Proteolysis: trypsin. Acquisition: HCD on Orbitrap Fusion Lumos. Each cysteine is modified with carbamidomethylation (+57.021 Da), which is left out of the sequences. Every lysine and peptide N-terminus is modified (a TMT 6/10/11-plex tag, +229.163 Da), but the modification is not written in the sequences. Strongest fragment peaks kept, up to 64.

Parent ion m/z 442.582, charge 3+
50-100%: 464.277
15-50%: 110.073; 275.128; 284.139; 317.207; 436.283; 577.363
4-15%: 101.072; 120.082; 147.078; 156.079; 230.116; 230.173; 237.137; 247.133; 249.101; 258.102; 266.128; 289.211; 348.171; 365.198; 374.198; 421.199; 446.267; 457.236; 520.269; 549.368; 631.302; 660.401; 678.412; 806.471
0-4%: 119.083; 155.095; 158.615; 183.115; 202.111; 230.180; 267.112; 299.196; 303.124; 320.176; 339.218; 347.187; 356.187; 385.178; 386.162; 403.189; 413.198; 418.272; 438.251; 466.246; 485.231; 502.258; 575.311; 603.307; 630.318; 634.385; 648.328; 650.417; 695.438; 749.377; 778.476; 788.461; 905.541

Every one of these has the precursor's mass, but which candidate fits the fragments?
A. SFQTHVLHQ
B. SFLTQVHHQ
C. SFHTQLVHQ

B; SFLTQVHHQ.

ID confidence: very high, 99%
Labelled peaks: 101.072: imm. Q | 110.073: imm. H | 120.082: imm. F | 147.078: y1 | 230.116: internal TQ | 230.173: tag ion | 237.137: internal VH | 247.133: internal HH-CO | 266.128: y2-H2O | 267.112: y2-NH3 | 275.128: internal HH | 284.139: y2 | 289.211: a1 | 317.207: b1 | 365.198: internal QVH | 374.198: internal VHH | 403.189: y3-H2O | 421.199: y3 | 436.283: a2 | 446.267: b2-H2O | 464.277: b2 | 466.246: internal TQVH | 502.258: y4-H2O | 520.269: y4 | 549.368: a3 | 577.363: b3 | 631.302: y5-NH3 | 648.328: y5 | 650.417: a4 | 660.401: b4-H2O | 678.412: b4 | 749.377: y6 | 778.476: a5 | 788.461: b5-H2O | 806.471: b5 | 905.541: b6